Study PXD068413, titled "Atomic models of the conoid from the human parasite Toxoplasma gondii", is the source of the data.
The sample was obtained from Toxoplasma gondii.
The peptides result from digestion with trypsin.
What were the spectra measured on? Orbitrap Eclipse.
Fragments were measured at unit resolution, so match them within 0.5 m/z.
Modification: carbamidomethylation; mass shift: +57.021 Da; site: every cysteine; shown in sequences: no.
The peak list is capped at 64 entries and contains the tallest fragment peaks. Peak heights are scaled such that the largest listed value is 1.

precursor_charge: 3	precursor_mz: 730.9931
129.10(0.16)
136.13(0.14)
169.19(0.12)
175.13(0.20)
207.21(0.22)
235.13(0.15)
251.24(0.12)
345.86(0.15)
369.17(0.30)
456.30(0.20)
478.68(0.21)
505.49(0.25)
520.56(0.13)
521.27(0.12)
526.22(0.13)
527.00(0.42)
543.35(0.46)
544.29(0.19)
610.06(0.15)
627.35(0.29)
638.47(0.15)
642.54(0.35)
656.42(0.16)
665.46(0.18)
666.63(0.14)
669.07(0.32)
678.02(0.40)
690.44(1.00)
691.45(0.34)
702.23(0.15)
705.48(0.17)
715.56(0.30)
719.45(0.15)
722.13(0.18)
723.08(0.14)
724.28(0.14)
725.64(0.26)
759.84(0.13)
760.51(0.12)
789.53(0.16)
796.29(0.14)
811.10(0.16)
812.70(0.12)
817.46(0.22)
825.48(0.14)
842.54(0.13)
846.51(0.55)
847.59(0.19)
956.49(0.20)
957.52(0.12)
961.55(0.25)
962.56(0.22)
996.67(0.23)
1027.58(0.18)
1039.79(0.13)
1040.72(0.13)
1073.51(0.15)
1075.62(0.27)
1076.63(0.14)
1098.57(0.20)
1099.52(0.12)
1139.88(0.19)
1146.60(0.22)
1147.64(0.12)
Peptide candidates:
#1 QPCWTAETAANDGVFSGHSR 0.99
PTMs: only the fixed ones
Elemental formula: C92H135N29O32S
Monoisotopic mass: 2189.9549 Da
Bonds covered: 10 of 19
Precursor neutral mass: 2189.957 Da
Peak annotations:
129.10(0.16) <?>
136.13(0.14) <?>
169.19(0.12) <?>
175.13(0.20) <y1>
207.21(0.22) <?>
235.13(0.15) <?>
251.24(0.12) <?>
345.86(0.15) <y6++>
369.17(0.30) <b3-NH3>
456.30(0.20) <y4>
478.68(0.21) <?>
505.49(0.25) <?>
520.56(0.13) <?>
521.27(0.12) <?>
526.22(0.13) <?>
527.00(0.42) <?>
543.35(0.46) <y5>
544.29(0.19) <y5 iso1>
610.06(0.15) <?>
627.35(0.29) <?>
638.47(0.15) <?>
642.54(0.35) <?>
656.42(0.16) <b5-NH3 or y18+++>
665.46(0.18) <?>
666.63(0.14) <?>
669.07(0.32) <?>
678.02(0.40) <?>
690.44(1.00) <y6>
691.45(0.34) <y6 iso1>
702.23(0.15) <?>
705.48(0.17) <?>
715.56(0.30) <?>
719.45(0.15) <?>
722.13(0.18) <?>
723.08(0.14) <?>
724.28(0.14) <?>
725.64(0.26) <?>
759.84(0.13) <y15++>
760.51(0.12) <?>
789.53(0.16) <y7>
796.29(0.14) <?>
811.10(0.16) <?>
812.70(0.12) <?>
817.46(0.22) <?>
825.48(0.14) <?>
842.54(0.13) <?>
846.51(0.55) <y8>
847.59(0.19) <y8 iso1>
956.49(0.20) <b8-H2O or b18-H2O++>
957.52(0.12) <?>
961.55(0.25) <y9>
962.56(0.22) <?>
996.67(0.23) <?>
1027.58(0.18) <?>
1039.79(0.13) <?>
1040.72(0.13) <?>
1073.51(0.15) <?>
1075.62(0.27) <y10>
1076.63(0.14) <y10 iso1>
1098.57(0.20) <b10-H2O>
1099.52(0.12) <b10-H2O iso1>
1139.88(0.19) <?>
1146.60(0.22) <y11>
1147.64(0.12) <y11 iso1>